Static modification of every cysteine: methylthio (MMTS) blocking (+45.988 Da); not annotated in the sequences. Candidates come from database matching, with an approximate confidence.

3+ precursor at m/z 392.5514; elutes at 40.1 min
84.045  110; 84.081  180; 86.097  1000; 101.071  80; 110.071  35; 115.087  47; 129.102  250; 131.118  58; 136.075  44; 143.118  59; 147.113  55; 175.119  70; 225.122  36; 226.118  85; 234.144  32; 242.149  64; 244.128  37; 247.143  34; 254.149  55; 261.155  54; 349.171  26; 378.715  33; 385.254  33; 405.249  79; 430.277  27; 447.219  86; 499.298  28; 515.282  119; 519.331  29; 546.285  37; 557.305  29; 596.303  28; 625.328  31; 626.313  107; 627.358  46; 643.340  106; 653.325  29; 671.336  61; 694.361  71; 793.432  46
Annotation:
y1 147.113
y2 261.155
y4 447.219
y5 546.285
b3 405.249
y1-H2O 129.102
y2-NH3 244.128
internal PQ 226.118
imm E-H2O 84.045
imm K-NH3 84.081
imm L/I 86.097
imm Q 101.071
imm Y 136.075
Assignment: KIYPQVGENK (prob. 95%) or KIYQPVGENK (prob. 5%)
Molecular formula: C53H86N14O16 | Cleavages seen: 5 of 9 | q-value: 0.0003 | Source protein: Hydroxyacylglutathione hydrolase, cytoplasmic isozyme (GLO2, Q05584) | Observed mass: 1174.632 Da

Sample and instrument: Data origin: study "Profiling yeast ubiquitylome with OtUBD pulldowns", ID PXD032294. organism=Saccharomyces cerevisiae. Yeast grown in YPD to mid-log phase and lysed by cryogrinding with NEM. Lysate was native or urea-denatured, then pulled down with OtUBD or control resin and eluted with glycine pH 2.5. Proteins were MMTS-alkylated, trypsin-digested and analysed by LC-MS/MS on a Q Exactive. Conditions of this sample: material: whole cell lysate, affinity pulldown eluate; medium: YPD; time: mid-exponential phase. Digestion was done with trypsin. The experiment used Q Exactive as its mass spectrometer.